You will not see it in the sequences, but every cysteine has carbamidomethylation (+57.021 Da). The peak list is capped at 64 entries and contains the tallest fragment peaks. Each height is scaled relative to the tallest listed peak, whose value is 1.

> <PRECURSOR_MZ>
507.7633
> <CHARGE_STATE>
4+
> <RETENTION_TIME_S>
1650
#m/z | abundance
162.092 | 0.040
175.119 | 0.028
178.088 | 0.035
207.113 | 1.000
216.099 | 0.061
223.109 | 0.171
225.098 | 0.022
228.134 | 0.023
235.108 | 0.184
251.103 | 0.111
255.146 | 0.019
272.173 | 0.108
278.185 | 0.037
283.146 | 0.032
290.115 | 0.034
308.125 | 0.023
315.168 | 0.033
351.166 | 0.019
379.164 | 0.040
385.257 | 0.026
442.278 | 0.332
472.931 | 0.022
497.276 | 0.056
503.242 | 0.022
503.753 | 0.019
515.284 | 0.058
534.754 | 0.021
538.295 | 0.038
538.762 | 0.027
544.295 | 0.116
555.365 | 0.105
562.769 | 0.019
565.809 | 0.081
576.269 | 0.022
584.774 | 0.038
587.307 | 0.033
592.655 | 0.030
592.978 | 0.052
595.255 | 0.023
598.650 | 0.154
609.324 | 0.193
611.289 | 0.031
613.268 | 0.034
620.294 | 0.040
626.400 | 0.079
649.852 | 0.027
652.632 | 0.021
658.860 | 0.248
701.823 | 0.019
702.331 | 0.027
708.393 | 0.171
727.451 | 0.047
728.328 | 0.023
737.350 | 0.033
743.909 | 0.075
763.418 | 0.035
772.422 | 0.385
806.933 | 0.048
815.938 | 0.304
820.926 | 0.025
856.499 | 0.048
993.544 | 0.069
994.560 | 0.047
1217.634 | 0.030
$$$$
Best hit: SFYSGAVVSHHETALGLPR - 99%
Mass error: +0.8 ppm
Bond coverage: 17 of 18
From protein: Zinc finger and BTB domain-containing protein 20 (Zbtb20, Q8K0L9)
Assignments: {"175.12": "y1", "207.11": "a2", "216.10": "internal SGA", "223.11": "internal YS-CO", "225.10": "internal SH", "228.13": "internal GAV", "235.11": "b2", "251.10": "internal YS", "255.15": "y2-NH3", "272.17": "y2", "278.19": "y5++", "290.12": "internal YSG-H2O", "308.13": "internal YSG", "315.17": "internal SGAV", "379.16": "internal YSGA", "385.26": "y3", "442.28": "y4", "497.28": "y9++", "515.28": "y15+++", "544.30": "y16+++", "555.37": "y5", "565.81": "y10++", "595.26": "b6-H2O", "598.65": "y17+++", "609.32": "y11++", "613.27": "b6", "626.40": "y6", "649.85": "y12-H2O++", "658.86": "y12++", "701.82": "b13++", "708.39": "y13++", "727.45": "y7", "737.35": "b14++", "743.91": "y14++", "763.42": "y15-H2O++", "772.42": "y15++", "806.93": "y16-H2O++", "815.94": "y16++", "856.50": "y8", "993.54": "y9", "1217.63": "y11"}

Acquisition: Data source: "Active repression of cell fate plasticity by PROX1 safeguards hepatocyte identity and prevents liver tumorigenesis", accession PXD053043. Sampled organism(s): Mus musculus. Sample details: strain: C57BL/6N; extract: nuclear lysate immunoprecipitation. Enzymatic digestion was performed using trypsin. Run on Orbitrap Exploris 480, fragmented with HCD.